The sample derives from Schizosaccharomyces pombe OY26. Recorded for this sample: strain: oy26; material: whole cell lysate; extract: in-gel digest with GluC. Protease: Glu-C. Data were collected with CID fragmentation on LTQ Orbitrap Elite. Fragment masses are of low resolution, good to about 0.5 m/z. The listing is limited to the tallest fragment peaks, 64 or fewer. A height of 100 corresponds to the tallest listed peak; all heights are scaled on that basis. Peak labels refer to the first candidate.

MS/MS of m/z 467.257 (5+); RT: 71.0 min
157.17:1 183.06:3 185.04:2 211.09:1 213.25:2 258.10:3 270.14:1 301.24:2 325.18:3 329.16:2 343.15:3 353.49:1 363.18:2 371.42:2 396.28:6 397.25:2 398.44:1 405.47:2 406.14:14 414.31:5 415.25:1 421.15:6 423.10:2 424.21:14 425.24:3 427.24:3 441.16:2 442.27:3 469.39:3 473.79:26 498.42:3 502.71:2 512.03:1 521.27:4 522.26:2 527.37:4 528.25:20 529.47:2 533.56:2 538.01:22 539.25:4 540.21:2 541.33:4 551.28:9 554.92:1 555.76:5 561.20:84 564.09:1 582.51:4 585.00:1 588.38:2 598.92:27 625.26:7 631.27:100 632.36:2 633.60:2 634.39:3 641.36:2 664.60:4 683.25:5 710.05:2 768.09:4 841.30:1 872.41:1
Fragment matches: 363.18 y3 | 625.26 y5 | 406.14 y7^2+ | 641.36 y11^2+ | 473.79 y12^3+ | 528.25 y13^3+ | 561.20 y14^3+ | 598.92 y15^3+ | 185.04 b2 | 343.15 b4 | 442.27 b5 | 325.18 b4-H2O | 424.21 b5-H2O | 521.27 b6-H2O | 634.39 b7-H2O | 631.27 y16^3+ or b12-H2O^2+ | 425.24 b5-H2O isotope
Peptide candidates:
1. LATGVPIVYHLDKDGKYVSKE	0.99
Mods: none
Intensity explained: 69%
Cleavages seen: 11 of 20
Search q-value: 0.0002
Taxon: Schizosaccharomyces pombe
Observed mass: 2331.249 Da
Order not shown by the fragments: L1-A2, T3-G4, L11-D14, G15-K16, Y17-V18, S19-E21